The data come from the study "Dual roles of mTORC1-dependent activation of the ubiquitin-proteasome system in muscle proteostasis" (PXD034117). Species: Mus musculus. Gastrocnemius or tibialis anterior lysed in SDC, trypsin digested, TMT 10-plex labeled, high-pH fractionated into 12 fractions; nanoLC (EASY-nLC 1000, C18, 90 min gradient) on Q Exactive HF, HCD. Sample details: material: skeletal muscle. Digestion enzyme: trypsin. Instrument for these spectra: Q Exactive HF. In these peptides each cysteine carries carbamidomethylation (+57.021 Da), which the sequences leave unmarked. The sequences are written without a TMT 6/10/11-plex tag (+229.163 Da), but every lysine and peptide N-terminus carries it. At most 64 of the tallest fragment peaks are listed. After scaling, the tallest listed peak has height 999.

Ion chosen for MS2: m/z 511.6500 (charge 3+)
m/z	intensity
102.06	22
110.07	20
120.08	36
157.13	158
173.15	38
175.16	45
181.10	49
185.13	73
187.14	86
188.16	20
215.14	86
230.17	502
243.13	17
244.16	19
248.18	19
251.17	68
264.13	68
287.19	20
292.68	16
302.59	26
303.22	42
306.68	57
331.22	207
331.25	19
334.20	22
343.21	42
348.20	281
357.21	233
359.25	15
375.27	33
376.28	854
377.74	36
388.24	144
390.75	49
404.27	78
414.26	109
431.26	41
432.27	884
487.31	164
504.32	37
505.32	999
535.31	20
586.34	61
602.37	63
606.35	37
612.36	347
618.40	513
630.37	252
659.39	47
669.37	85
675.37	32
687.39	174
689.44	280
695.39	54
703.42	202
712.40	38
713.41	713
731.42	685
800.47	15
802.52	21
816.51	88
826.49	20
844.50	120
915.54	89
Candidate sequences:
1. TTPTTLALEK	99%
Calculated monoisotopic mass: 1531.9227 Da; Mass error: +3.6 ppm; Explained intensity: 80%; Bonds covered: 8 of 9; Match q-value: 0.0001; From protein: Titin (Ttn, A2ASS6); Residues: 18658-18667; Neutral mass: 1531.928 Da
Assignments:
102.06	22	imm. E
110.07	20	unassigned
120.08	36	unassigned
157.13	158	LA-28 internal
173.15	38	unassigned
175.16	45	unassigned
181.10	49	unassigned
185.13	73	LA internal
187.14	86	TL-28 internal
188.16	20	unassigned
215.14	86	TL internal
230.17	502	whole tag
243.13	17	LE internal
244.16	19	y2-18^2
248.18	19	unassigned
251.17	68	unassigned
264.13	68	unassigned
287.19	20	unassigned
292.68	16	unassigned
302.59	26	unassigned
303.22	42	a1
306.68	57	unassigned
331.22	207	b1
331.25	19	unassigned
334.20	22	unassigned
343.21	42	unassigned
348.20	281	unassigned
357.21	233	unassigned
359.25	15	y1-17
375.27	33	unassigned
376.28	854	y1
377.74	36	unassigned
388.24	144	unassigned
390.75	49	unassigned
404.27	78	a2
414.26	109	b2-18
431.26	41	unassigned
432.27	884	b2
487.31	164	y2-18
504.32	37	unassigned
505.32	999	y2
535.31	20	unassigned
586.34	61	unassigned
602.37	63	a4
606.35	37	unassigned
612.36	347	b4-18
618.40	513	y3
630.37	252	b4
659.39	47	unassigned
669.37	85	unassigned
675.37	32	unassigned
687.39	174	unassigned
689.44	280	y4
695.39	54	unassigned
703.42	202	a5
712.40	38	unassigned
713.41	713	b5-18
731.42	685	b5
800.47	15	unassigned
802.52	21	y5
816.51	88	a6
826.49	20	b6-18
844.50	120	b6
915.54	89	b7